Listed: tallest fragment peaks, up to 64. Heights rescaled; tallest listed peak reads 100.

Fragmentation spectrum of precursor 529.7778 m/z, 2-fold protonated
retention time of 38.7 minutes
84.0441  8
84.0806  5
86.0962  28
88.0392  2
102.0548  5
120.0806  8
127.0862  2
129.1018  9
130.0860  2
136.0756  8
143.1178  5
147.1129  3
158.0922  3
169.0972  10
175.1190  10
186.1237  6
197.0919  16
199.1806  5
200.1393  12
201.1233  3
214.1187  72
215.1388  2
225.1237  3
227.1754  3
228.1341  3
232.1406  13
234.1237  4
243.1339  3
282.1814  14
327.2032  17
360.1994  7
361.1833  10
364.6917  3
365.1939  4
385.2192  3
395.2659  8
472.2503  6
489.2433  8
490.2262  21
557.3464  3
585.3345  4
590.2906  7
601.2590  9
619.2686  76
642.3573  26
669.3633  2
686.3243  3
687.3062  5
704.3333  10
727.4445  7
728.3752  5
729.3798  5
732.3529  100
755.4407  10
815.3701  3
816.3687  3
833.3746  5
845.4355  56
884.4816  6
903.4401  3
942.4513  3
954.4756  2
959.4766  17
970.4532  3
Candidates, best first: {"VNILEEEGR": "near certain, 99%"}
Modifications: none
Precursor mass error: +0.6 ppm
Share of listed intensity explained: 69%
Cleavages seen: 8 of 8
Source protein: Zinc protease PQQL-like (KIW84_070554, A0A9D4VG01)
Location: 483-491
Species: Pisum sativum
Observed mass: 1057.541 Da
Order not shown by the fragments: none
Interpreted peaks:
- 175.1190: y1
- 232.1406: y2
- 361.1833: y3
- 490.2262: y4
- 619.2686: y5
- 732.3529: y6
- 845.4355: y7
- 959.4766: y8
- 214.1187: b2
- 327.2032: b3
- 158.0922: y1-NH3
- 601.2590: y5-H2O
- 942.4513: y8-NH3
- 197.0919: b2-NH3
- 186.1237: a2
- 199.1806: internal IL-CO
- 200.1393: internal NI-CO
- 215.1388: internal LE-CO
- 225.1237: internal LE-H2O
- 227.1754: internal IL
- 228.1341: internal NI
- 243.1339: internal LE
- 84.0441: E-H2O immonium
- 86.0962: L/I immonium
- 102.0548: E immonium
Another precursor seems to contribute: RLDSIGLENTEANR [z=3] - y3 360.1994, b3 385.2192, b4 472.2503, y4 489.2433, b5 585.3345, y5 590.2906, b6 642.3573, y6 704.3333, b7 755.4407, y7 833.3746, b8 884.4816

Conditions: The sample was taken from Lathyrus oleraceus. Proteolytic enzyme: trypsin. Spectrometer: Orbitrap Eclipse.